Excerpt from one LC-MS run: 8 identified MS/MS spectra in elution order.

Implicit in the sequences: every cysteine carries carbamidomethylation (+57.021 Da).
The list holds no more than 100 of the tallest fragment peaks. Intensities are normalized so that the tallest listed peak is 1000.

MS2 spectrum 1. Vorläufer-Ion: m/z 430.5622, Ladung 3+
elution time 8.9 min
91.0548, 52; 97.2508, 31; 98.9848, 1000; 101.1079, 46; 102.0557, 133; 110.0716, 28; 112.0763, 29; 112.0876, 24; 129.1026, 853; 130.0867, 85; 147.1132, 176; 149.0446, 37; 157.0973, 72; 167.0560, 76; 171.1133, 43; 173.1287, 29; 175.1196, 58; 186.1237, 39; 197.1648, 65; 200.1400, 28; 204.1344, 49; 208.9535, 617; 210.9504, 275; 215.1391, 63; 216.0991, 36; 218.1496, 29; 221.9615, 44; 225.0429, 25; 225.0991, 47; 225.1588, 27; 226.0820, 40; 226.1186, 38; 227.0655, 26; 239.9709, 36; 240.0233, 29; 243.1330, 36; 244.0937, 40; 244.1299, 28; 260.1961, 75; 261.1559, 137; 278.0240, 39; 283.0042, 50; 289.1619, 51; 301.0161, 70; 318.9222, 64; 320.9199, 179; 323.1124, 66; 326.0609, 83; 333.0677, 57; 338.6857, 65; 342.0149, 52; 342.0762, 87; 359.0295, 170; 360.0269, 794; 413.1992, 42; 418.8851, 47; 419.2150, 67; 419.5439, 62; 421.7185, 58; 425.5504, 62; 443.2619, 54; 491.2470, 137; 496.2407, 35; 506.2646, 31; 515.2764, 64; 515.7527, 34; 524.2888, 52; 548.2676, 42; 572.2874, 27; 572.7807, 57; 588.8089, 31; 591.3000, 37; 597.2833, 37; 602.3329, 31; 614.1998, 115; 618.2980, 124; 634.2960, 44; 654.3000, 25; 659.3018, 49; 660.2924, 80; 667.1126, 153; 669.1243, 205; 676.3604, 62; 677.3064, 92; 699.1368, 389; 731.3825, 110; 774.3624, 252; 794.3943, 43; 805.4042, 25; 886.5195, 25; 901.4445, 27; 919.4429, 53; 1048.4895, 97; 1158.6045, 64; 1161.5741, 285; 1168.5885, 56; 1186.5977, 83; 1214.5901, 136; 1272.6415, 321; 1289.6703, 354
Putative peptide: KLENEGKTENK 90%
Explained intensity: 26% | Bonds covered: 8 of 10 | Order not shown by the fragments: G6-K7, T8-E9
Annotation: 129.1026 = y1-H2O; 1289.6703 = parent; 1161.5741 = y10; 147.1132 = y1; 261.1559 = y2; 491.2470 = y4; 102.0557 = imm. E; 1048.4895 = y9; 130.0867 = y1-NH3; 338.6857 = y6++; 676.3604 = y6; 572.7807 = y10-NH3++; 919.4429 = y8; 101.1079 = a1; 597.2833 = b5-NH3; 506.2646 = b9-H2O++; 244.1299 = y2-NH3; 572.2874 = b10++; 225.1588 = b2-NH3; 901.4445 = y8-H2O; 805.4042 = y7; 654.3000 = b6-NH3

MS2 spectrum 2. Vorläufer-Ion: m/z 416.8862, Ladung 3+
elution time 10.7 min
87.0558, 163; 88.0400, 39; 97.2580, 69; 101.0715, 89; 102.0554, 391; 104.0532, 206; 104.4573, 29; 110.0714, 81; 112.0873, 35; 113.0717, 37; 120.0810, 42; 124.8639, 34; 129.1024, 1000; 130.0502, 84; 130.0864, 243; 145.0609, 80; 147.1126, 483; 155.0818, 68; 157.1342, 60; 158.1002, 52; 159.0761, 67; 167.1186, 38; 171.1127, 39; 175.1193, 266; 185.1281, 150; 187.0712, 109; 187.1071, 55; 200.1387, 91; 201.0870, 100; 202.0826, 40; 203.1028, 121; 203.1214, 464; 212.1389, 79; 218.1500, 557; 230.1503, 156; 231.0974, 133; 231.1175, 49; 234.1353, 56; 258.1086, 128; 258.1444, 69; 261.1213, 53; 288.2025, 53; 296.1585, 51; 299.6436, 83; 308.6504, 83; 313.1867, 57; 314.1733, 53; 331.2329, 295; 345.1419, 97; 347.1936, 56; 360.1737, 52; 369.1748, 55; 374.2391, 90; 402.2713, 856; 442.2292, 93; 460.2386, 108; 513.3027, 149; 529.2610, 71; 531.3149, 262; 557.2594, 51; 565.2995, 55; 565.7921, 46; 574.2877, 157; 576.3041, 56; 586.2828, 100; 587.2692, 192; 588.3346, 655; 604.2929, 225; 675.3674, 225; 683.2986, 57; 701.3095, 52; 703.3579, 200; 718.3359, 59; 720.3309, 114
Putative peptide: TKTENSGEALAK 99%
Explained intensity: 68% | Bonds covered: 9 of 11 | Order not shown by the fragments: T1-K2, T3-E4
Annotation: 129.1024 = y1-H2O; 402.2713 = y4; 588.3346 = y6; 218.1500 = y2; 147.1126 = y1; 102.0554 = imm. E; 331.2329 = y3; 531.3149 = y5; 130.0864 = y1-NH3; 675.3674 = y7; 87.0558 = imm. N; 574.2877 = b5; 230.1503 = b2; 185.1281 = AL internal; 513.3027 = y5-H2O; 231.0974 = TE internal; 258.1086 = GEA internal; 203.1028 = TE-CO internal; 187.0712 = GE internal; 460.2386 = b4; 201.0870 = EA internal; 345.1419 = TEN internal; 442.2292 = b4-H2O; 200.1387 = y2-H2O; 145.0609 = SG internal; 212.1389 = b2-H2O; 159.0761 = GE-CO internal; 157.1342 = AL-CO internal; 718.3359 = b7; 313.1867 = b3-H2O; 565.2995 = y11-H2O++; 314.1733 = b3-NH3; 701.3095 = b7-NH3; 557.2594 = b5-NH3; 565.7921 = y11-NH3++; 202.0826 = NS internal

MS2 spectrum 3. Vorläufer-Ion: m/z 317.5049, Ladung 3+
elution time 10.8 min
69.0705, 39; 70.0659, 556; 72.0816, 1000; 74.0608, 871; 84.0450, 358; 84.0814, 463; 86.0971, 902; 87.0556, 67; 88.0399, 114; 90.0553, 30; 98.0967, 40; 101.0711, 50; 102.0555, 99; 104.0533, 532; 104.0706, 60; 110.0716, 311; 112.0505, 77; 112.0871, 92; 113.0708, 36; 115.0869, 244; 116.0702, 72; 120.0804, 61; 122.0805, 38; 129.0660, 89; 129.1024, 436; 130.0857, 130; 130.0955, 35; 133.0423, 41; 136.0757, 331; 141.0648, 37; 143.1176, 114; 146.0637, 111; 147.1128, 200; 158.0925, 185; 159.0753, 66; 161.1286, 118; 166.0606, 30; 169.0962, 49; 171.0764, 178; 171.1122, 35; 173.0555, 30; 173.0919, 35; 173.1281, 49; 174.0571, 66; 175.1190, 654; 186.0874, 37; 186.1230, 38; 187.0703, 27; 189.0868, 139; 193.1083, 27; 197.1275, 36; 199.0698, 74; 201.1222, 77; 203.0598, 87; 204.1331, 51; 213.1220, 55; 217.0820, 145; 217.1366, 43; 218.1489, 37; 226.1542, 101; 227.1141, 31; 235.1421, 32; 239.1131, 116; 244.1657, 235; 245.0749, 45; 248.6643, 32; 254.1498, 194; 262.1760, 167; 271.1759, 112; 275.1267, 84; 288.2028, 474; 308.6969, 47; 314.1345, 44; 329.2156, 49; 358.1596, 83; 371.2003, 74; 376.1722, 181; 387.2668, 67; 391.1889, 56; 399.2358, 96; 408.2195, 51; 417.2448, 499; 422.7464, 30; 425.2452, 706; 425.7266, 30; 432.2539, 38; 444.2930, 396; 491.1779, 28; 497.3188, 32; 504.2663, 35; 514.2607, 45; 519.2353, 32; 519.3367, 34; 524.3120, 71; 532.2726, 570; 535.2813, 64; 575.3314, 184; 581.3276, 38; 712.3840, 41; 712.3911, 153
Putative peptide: THHMGVIR 99%
Explained intensity: 42% | Bonds covered: 6 of 7 | Order not shown by the fragments: T1-H2
Annotation: 72.0816 = imm. V; 86.0971 = imm. L/I; 74.0608 = a1; 175.1190 = y1; 104.0533 = imm. M; 288.2028 = y2; 444.2930 = y4; 110.0716 = imm. H; 158.0925 = y1-NH3; 575.3314 = y5; 376.1722 = b3; 712.3911 = y6; 239.1131 = b2; 271.1759 = y2-NH3; 112.0871 = imm. R-NH3; 275.1267 = HH internal; 358.1596 = b3-H2O; 387.2668 = y3

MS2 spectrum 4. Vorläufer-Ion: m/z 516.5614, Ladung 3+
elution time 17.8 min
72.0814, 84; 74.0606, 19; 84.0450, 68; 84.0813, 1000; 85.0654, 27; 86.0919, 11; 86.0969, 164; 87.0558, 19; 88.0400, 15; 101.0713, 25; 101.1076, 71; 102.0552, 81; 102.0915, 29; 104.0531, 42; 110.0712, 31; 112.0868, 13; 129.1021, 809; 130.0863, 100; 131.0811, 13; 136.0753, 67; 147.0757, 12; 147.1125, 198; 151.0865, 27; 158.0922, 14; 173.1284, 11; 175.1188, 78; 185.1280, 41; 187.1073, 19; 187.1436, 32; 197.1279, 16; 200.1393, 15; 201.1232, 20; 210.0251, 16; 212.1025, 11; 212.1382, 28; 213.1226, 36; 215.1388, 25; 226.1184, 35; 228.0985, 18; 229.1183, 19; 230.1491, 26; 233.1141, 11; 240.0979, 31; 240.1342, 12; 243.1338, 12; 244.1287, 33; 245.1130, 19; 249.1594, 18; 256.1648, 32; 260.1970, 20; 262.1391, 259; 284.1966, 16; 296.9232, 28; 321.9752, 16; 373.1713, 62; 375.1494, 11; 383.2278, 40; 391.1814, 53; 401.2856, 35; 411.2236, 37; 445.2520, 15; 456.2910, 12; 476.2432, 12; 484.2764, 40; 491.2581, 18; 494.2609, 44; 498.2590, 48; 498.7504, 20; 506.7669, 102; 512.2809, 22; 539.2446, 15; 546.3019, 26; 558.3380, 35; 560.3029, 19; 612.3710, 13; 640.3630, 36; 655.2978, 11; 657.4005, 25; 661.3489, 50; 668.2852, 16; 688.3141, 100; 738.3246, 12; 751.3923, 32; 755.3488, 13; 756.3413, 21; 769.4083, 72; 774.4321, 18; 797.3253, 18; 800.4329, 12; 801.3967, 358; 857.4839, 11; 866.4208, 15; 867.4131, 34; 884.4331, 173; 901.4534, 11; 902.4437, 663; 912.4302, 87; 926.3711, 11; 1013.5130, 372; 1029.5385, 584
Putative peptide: AKQYMEEENYDK 90%
Explained intensity: 40% | Bonds covered: 8 of 11 | Order not shown by the fragments: A1-K2, Q3-Y4, N9-Y10
Annotation: 84.0813 = imm. K-NH3; 129.1021 = y1-H2O; 262.1391 = y2; 147.1125 = y1; 130.0863 = y1-NH3; 102.0552 = imm. E; 101.1076 = imm. K; 84.0450 = imm. E-H2O; 136.0753 = imm. Y; 104.0531 = imm. M; 244.1287 = y2-H2O; 101.0713 = imm. Q; 74.0606 = y1++; 87.0558 = imm. N; 245.1130 = y2-NH3; 491.2581 = b4; 797.3253 = y6; 668.2852 = y5; 539.2446 = y4; 88.0400 = imm. D; 200.1393 = b2; 926.3711 = y7

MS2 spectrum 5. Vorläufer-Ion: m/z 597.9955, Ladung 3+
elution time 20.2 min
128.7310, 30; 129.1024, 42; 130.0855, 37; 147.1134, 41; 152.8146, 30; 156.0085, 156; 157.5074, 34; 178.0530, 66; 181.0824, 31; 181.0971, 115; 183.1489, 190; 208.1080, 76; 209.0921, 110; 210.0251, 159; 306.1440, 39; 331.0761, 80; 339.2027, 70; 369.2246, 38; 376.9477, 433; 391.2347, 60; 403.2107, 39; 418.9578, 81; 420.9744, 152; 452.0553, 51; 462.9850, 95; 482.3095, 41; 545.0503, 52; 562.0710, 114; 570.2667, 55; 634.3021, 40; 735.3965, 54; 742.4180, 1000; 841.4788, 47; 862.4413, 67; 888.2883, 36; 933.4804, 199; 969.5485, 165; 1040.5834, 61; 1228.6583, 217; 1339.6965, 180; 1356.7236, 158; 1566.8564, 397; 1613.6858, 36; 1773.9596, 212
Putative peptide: QPPIQSTAGAVPVRNEK 99%
Explained intensity: 55% | Bonds covered: 9 of 16 | Order not shown by the fragments: Q1-P2, S6-T7, G9-A10, P12-E16
Annotation: 742.4180 = y6; 1566.8564 = y15; 1228.6583 = y12; 933.4804 = b10-H2O; 1339.6965 = y13-NH3; 969.5485 = y9; 1356.7236 = y13; 209.0921 = b2-NH3; 208.1080 = b2-H2O; 339.2027 = PIQ internal; 862.4413 = b9-H2O; 1040.5834 = y10; 735.3965 = y14++; 841.4788 = y7; 129.1024 = y1-H2O; 147.1134 = y1; 306.1440 = b3-NH3; 130.0855 = y1-NH3

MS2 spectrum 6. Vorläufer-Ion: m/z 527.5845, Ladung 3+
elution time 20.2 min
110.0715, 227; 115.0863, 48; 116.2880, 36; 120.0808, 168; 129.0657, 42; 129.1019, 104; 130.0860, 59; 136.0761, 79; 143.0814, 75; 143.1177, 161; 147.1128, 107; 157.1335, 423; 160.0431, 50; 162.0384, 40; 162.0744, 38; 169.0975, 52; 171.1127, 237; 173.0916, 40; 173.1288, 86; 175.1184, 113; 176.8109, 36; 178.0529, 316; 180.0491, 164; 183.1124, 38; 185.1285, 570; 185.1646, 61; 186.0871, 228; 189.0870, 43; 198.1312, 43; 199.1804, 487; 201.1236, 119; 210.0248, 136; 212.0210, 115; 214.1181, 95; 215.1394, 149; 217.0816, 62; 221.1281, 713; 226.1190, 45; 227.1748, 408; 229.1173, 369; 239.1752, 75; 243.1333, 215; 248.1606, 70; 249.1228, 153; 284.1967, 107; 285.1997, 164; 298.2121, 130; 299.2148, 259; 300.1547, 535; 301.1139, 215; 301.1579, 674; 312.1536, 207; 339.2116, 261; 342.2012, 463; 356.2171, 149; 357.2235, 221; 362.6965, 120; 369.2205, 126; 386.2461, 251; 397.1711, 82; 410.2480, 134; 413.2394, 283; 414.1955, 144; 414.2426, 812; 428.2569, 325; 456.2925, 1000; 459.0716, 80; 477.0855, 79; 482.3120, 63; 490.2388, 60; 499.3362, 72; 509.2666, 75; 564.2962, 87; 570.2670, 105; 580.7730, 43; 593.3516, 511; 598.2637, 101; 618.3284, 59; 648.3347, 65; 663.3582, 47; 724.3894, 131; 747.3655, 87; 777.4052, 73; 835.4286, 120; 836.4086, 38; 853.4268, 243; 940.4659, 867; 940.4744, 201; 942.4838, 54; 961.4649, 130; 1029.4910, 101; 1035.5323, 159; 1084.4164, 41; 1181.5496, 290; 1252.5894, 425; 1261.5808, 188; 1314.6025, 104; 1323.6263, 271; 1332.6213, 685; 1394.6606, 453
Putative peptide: TFATMDHNVSTQTK 90%
Explained intensity: 15% | Bonds covered: 9 of 13 | Order not shown by the fragments: T1-F2, D6-H7, S10-Q12
Annotation: 221.1281 = a2; 1332.6213 = y12; 110.0715 = imm. H; 1261.5808 = y11; 120.0808 = imm. F; 249.1228 = b2; 147.1128 = y1; 129.1019 = y1-H2O; 1314.6025 = y12-H2O; 1029.4910 = y9; 564.2962 = y5; 777.4052 = y7; 248.1606 = y2; 130.0860 = y1-NH3; 663.3582 = y6; 580.7730 = y10++

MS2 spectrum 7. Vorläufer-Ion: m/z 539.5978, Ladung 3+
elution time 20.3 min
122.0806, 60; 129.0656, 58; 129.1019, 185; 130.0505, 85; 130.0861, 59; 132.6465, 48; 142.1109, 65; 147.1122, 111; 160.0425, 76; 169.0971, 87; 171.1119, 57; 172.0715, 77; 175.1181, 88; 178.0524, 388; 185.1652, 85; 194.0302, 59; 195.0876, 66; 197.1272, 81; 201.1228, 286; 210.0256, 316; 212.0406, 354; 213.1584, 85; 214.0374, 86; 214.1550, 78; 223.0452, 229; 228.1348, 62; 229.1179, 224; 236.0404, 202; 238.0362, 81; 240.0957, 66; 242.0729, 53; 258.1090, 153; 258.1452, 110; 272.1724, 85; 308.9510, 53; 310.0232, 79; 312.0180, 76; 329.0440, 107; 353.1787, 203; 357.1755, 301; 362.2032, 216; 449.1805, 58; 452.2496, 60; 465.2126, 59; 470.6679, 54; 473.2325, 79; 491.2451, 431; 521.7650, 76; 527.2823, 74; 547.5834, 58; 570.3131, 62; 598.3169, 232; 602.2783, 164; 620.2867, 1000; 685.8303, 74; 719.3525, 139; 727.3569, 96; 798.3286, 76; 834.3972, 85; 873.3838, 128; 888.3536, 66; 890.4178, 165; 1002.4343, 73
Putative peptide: VEQLGAEGNVEESQK 99%
Explained intensity: 54% | Bonds covered: 10 of 14 | Order not shown by the fragments: V1-E2, L4-G5, G8-N9, S13-Q14
Annotation: 620.2867 = y5; 491.2451 = y4; 357.1755 = b3; 201.1228 = a2; 598.3169 = b6; 229.1179 = b2; 362.2032 = y3; 129.1019 = y1-H2O; 890.4178 = y8; 602.2783 = y5-H2O; 258.1090 = EQ internal; 719.3525 = y6; 873.3838 = y8-NH3; 147.1122 = y1; 258.1452 = y2-NH3; 727.3569 = b7; 473.2325 = y4-H2O; 172.0715 = GN internal; 685.8303 = y13-H2O++; 527.2823 = b5; 1002.4343 = y9-NH3; 240.0957 = EQ-H2O internal; 452.2496 = b4-H2O; 130.0861 = y1-NH3; 129.0656 = GA internal; 171.1119 = LG internal

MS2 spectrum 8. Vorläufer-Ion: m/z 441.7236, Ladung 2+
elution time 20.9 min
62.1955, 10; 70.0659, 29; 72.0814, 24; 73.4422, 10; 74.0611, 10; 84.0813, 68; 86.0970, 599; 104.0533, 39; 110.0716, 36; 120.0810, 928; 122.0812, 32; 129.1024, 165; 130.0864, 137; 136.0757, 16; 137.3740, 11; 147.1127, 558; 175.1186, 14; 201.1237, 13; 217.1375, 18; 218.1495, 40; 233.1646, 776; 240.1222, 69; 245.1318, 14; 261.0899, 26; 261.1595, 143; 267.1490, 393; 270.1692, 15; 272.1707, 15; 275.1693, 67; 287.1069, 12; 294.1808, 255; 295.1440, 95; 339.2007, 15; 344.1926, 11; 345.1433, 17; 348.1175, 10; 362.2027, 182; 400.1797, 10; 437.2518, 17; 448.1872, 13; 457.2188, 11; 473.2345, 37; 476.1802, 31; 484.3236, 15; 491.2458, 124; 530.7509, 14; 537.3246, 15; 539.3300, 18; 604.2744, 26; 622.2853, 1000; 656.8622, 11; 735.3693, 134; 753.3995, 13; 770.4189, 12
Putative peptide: FIMESGAK 99%
Explained intensity: 80% | Bonds covered: 7 of 7 | Order not shown by the fragments: none
Annotation: 622.2853 = y6; 120.0810 = imm. F; 233.1646 = a2; 86.0970 = imm. L/I; 147.1127 = y1; 362.2027 = y4; 129.1024 = y1-H2O; 261.1595 = b2; 130.0864 = y1-NH3; 735.3693 = y7; 491.2458 = y5; 84.0813 = imm. K-NH3; 275.1693 = y3; 218.1495 = y2; 104.0533 = imm. M; 473.2345 = y5-H2O; 261.0899 = ME internal; 604.2744 = y6-H2O; 217.1375 = IM-CO internal; 245.1318 = IM internal; 201.1237 = y2-NH3; 344.1926 = y4-H2O

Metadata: Affinity-purification mass spectrometry was used to map physical interactions between 26 SARS-CoV-2 proteins, used as baits, and human host proteins in cultured human cells, to find druggable host factors. Tagged SARS-CoV-2 proteins expressed in human cells, affinity purified with interacting host proteins, digested and analysed by LC-MS/MS on a Q Exactive Plus; results processed with MaxQuant. For digestion, trypsin was used. Mass spectrometer: Q Exactive Plus.